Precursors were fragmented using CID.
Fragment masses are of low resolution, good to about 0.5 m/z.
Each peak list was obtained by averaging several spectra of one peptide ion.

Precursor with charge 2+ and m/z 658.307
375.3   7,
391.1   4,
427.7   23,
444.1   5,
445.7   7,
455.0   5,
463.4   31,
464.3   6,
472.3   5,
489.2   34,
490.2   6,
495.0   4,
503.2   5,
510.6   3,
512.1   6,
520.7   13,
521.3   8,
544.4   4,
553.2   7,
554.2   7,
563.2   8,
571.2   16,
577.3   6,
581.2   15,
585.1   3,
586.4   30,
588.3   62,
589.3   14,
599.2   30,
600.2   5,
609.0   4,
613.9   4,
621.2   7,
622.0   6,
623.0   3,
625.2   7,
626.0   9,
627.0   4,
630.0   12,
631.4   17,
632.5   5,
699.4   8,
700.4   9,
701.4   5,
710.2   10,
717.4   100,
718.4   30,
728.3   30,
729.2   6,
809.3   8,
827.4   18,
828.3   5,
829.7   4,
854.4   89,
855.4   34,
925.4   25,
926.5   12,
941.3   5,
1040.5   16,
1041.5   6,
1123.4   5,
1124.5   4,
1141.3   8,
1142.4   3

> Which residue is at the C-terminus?
R (arginine).

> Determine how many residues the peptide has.
The peptide is 12 residues long.

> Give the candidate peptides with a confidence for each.
GSMDAHEVNSLR
Confidence: 99%

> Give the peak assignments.
* 375.3 = y3
* 391.1 = b4
* 427.7 = y7++
* 444.1 = b5-H2O
* 463.4 = y8++
* 472.3 = y4-NH3
* 489.2 = y4
* 490.2 = y4 isotope
* 520.7 = y9++
* 581.2 = b6-H2O
* 586.4 = y10++
* 588.3 = y5
* 589.3 = y5 isotope
* 599.2 = b6
* 600.2 = b6 isotope
* 630.0 = y11++
* 699.4 = y6-H2O
* 710.2 = b7-H2O
* 717.4 = y6
* 718.4 = y6 isotope
* 728.3 = b7
* 729.2 = b7 isotope
* 809.3 = b8-H2O
* 827.4 = b8
* 828.3 = b8 isotope
* 854.4 = y7
* 855.4 = y7 isotope
* 925.4 = y8
* 926.5 = y8 isotope
* 941.3 = b9
* 1040.5 = y9
* 1041.5 = y9 isotope
* 1123.4 = b11-H2O

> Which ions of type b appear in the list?
b4, b6, b7, b8 and b9.